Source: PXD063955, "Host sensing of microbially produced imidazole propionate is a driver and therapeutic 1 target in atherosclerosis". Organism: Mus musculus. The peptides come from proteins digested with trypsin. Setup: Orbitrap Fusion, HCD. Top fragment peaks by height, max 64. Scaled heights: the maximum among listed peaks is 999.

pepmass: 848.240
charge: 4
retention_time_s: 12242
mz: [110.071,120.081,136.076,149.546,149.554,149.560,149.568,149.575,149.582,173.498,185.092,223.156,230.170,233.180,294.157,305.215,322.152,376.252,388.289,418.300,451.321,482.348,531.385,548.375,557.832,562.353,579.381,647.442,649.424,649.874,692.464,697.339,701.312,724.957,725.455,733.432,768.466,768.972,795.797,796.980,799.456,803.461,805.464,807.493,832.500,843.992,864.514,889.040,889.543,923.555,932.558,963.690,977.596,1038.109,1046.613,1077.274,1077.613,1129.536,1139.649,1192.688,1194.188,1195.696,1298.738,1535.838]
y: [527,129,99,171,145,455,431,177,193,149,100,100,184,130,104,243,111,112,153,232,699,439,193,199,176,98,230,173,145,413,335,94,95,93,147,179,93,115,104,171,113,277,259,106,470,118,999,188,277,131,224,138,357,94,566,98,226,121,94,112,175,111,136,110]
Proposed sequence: (tmtpro)-ILK(tmtpro)PGTTESGALSLDPSHIGDLQK(tmtpro)
Confidence: very high
Monoisotopic mass: 3388.9388 Da | Explained intensity: 60% | Cleavages seen: 17 of 23 | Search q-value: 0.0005 | Taxon: Mus musculus | Observed mass: 3388.931 Da | Termini: one end was not made by the enzyme | Residues the ladder does not order: P4-E8, L14-D15, P16-S17
Matched peaks:
- 110.071: imm H
- 185.092: internal PS
- 305.215: tag ion
- 322.152: internal PSH
- 418.300: b1
- 451.321: y1
- 482.348: b3^2+
- 531.385: b2
- 557.832: y7^2+
- 562.353: y2-NH3
- 579.381: y2
- 649.874: y9^2+
- 692.464: y3
- 724.957: b8^2+
- 725.455: b8^2+ M+1
- 768.466: b9^2+
- 768.972: b9^2+ M+1
- 796.980: b10^2+
- 807.493: y4
- 832.500: b11^2+
- 843.992: parent-NH3^4+
- 864.514: y5
- 889.040: b12^2+
- 889.543: b12^2+ M+1
- 923.555: b13-H2O^2+
- 932.558: b13^2+
- 963.690: b3
- 977.596: y6
- 1038.109: b15-NH3^2+
- 1046.613: b15^2+
- 1298.738: y9